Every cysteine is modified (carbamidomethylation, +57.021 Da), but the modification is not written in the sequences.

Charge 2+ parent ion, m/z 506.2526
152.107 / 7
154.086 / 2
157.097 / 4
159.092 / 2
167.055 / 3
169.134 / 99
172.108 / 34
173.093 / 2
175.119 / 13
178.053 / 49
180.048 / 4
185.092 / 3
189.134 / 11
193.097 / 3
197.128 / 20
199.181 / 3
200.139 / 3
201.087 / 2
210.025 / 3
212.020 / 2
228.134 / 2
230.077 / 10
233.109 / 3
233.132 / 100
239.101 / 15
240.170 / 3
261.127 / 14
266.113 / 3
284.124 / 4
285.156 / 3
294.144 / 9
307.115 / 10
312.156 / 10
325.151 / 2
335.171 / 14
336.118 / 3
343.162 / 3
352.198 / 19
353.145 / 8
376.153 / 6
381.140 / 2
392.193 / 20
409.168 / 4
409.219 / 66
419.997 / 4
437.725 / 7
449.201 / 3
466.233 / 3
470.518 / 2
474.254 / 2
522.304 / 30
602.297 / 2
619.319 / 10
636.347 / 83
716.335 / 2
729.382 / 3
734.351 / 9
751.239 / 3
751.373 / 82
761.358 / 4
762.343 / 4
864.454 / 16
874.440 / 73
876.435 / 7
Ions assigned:
mz,ion
189.134,y1 +R(+14.02)
352.198,y2 +Y
409.219,y3 +G
522.304,y4 +L
636.347,y5 +N
751.373,y6 +D
864.454,y7 +L
261.127,b2 +M(+15.99)L
376.153,b3 +D
172.108,y1-NH3
335.171,y2-NH3
392.193,y3-NH3
619.319,y5-NH3
734.351,y6-NH3
197.128,b2-CH4SO
312.156,b3-CH4SO
233.132,a2
474.254,precursor-CH4SO²⁺
200.139,int. NL-CO
228.134,int. NL
230.077,int. DN
285.156,int. NLG
343.162,int. LDN
Putative IDs:
1. M(+15.99)LDNLGYR(+14.02) 90%
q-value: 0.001; Precursor neutral mass: 1010.491 Da

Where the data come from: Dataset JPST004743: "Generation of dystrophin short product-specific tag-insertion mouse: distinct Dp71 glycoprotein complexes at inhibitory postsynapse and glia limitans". The sample was sourced from Mus musculus. Peptides were produced with trypsin as the protease. Run on Q Exactive, fragmented with HCD.